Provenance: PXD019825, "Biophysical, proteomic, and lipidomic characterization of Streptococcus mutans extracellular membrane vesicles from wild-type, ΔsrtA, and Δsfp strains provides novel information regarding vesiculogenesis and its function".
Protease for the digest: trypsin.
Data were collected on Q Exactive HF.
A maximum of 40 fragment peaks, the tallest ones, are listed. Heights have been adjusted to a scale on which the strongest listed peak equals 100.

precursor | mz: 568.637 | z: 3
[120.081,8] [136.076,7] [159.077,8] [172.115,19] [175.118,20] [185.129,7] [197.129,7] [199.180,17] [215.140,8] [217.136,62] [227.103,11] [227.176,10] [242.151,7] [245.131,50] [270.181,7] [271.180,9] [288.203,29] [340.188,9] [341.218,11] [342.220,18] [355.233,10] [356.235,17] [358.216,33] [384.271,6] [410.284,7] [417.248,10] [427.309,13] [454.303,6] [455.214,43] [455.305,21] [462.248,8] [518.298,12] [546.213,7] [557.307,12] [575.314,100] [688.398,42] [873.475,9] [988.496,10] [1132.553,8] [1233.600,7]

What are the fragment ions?
y1 +R 175.118
y2 +L 288.203
y3 +E 417.248
y4 +T 518.298
y5 +G 575.314
y6 +L 688.398
y8 +GQ 873.475
y9 +N(deam) 988.496
y11 +GS 1132.553
y12 +T 1233.600
b2 +MI 245.131
b3 +L 358.216
y2-NH3 271.180
y5-H2O 557.307
a2 217.136
int. TG 159.077
int. IT-H2O 197.129
int. IL-CO 199.180
int. IT 215.140
int. IL 227.176
int. QL 242.151

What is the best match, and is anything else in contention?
{"MILITGSN(deam)GQLGTELR": "confident"}

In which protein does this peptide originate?
dTDP-4-dehydrorhamnose reductase (rmlD, O33664), residues 1 to 16 (not unique: other genes encoding it, 1).

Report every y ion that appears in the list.
y1, y2, y3, y4, y5, y6, y8, y9, y11 and y12.

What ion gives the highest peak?
m/z 575.314: y5, the last 5 residues (GTELR), charge 1+.

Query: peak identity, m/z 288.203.
The identity of the m/z 288.203 peak is y2: the last 2 residues (LR), charge 1+.